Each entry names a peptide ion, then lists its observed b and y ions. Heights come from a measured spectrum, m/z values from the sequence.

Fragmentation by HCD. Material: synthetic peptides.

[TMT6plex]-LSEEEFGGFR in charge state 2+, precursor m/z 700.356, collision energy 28
343.254(75.98) "b1+"
430.286(24.00) "b2+"
559.329(33.01) "b3+"
583.299(100.00) "y5+"
688.371(54.00) "b4+"
712.341(42.99) "y6+"
817.414(97.02) "b5+"
841.384(32.01) "y7+"
964.482(35.01) "b6+"
970.427(8.00) "y8+"
1021.504(22.00) "b7+"
1057.458(79.98) "y9+"
1078.525(45.00) "b8+"
1225.594(27.00) "b9+"

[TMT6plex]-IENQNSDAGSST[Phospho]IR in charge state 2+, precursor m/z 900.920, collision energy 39
175.119(100.00) "y1+"
288.203(87.01) "y2+"
343.254(52.00) "b1+"
472.297(64.01) "b2+"
586.340(24.00) "b3+"
714.398(25.00) "b4+"
828.441(37.99) "b5+"
915.473(13.00) "b6+"
1030.500(75.98) "b7+"
1101.537(14.00) "b8+"
1158.559(14.00) "b9+"
1245.591(17.00) "b10+"

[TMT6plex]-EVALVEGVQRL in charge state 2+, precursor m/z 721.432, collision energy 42
132.102(3.00) "y1+"
288.203(10.00) "y2+"
359.213(100.00) "b1+"
416.262(7.00) "y3+"
457.277(7.00) "y8++"
458.281(50.00) "b2+"
515.330(2.00) "y4+"
529.318(85.99) "b3+"
572.352(49.00) "y5+"
642.402(97.02) "b4+"
655.885(6.00) "b10++"
701.394(10.00) "y6+"
741.471(37.99) "b5+"
800.462(18.01) "y7+"
870.513(20.00) "b6+"
913.547(9.00) "y8+"
927.535(33.01) "b7+"
984.584(18.01) "y9+"
1026.603(7.00) "b8+"
1083.652(17.00) "y10+"
1154.662(4.00) "b9+"

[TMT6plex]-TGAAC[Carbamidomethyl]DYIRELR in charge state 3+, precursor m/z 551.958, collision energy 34
175.119(26.00) "y1+"
287.177(2.00) "y4++"
288.203(68.99) "y2+"
331.218(5.00) "b1+"
343.719(2.00) "y5++"
388.239(5.00) "b2+"
417.246(7.00) "y3+"
425.251(100.00) "y6++"
459.276(22.00) "b3+"
482.764(3.00) "y7++"
530.314(25.00) "b4+"
562.779(1.00) "y8++"
598.298(2.00) "y9++"
619.313(15.00) "b9++"
633.817(1.00) "y10++"
662.327(12.00) "y11++"
683.835(52.98) "b10++"
690.344(4.00) "b5+"
740.377(14.00) "b11++"
805.371(37.01) "b6+"
849.494(2.00) "y6+"
968.435(4.00) "b7+"

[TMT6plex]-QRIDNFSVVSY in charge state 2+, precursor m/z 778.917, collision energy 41
182.081(36.01) "y1+"
269.113(31.01) "y2+"
358.229(9.00) "b1+"
428.746(26.00) "b5++"
502.280(33.01) "b6++"
514.330(9.00) "b2+"
545.796(100.00) "b7++"
595.330(22.00) "b8++"
627.414(5.00) "b3+"
644.864(5.00) "b9++"
742.441(42.99) "b4+"
856.484(18.99) "b5+"
1003.552(11.00) "b6+"
1090.584(41.99) "b7+"
1189.653(13.00) "b8+"
1288.721(1.00) "b9+"

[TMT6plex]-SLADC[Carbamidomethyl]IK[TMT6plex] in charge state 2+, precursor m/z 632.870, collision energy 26
317.202(20.00) "b1+"
376.276(34.01) "y1+"
430.286(20.00) "b2+"
489.360(9.00) "y2+"
501.323(22.00) "b3+"
616.350(100.00) "b4+"
649.390(100.00) "y3+"
764.417(24.00) "y4+"
776.381(12.00) "b5+"
835.455(30.00) "y5+"
889.465(23.00) "b6+"
948.539(20.00) "y6+"